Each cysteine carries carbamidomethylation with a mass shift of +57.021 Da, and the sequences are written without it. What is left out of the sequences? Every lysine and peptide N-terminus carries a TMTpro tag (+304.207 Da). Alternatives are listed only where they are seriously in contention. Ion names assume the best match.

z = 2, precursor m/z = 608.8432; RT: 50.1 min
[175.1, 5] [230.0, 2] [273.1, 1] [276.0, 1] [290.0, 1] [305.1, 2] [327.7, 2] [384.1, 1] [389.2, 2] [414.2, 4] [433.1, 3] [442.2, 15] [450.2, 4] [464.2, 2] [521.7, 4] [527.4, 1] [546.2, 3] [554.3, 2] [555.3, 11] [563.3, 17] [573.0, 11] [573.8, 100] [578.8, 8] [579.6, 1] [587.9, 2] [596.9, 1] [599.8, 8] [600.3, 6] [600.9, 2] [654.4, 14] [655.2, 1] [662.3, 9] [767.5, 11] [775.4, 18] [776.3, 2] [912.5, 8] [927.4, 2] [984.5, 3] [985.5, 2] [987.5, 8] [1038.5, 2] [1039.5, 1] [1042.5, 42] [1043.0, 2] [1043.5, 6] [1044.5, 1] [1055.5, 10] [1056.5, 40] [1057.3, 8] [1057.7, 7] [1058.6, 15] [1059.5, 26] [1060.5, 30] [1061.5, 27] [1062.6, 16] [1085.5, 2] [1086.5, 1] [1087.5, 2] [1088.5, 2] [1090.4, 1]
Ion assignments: y1 (175.1); a1 (414.2); y3-NH3 (433.1); b1 (442.2); y3 (450.2); b5++ (464.2); b6++ (521.7); a2 (527.4); y4-NH3 (546.2); b2 (555.3); y4 (563.3); prec-H2O++ (599.8); b3 (654.4); b3 13C (655.2); y5 (662.3); b4 (767.5); y6 (775.4); y6 13C (776.3); b5 (927.4); b6 (1042.5)
Best match: HLVLCDR (0.99)
Precursor mass error: -0.0 ppm
Matched intensity: 33%
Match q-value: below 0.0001
Source protein: TolB protein (KY5_0227c, A0A291Q171)
Position in protein: 508-514
Protein's organism: Streptomyces formicae
Stretches of unproven order: none

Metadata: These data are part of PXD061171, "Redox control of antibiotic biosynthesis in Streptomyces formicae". Derived from Streptomyces formicae. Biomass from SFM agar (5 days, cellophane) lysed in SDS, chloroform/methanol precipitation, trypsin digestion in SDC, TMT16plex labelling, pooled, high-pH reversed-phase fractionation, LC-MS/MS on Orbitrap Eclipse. Conditions of this sample: material: whole-cell biomass; medium: SFM agar; time: 5 days growth. Enzyme used for proteolysis: trypsin. The spectra come from Orbitrap Eclipse, and fragmentation was by CID. Fragment m/z values are accurate only to about 0.5.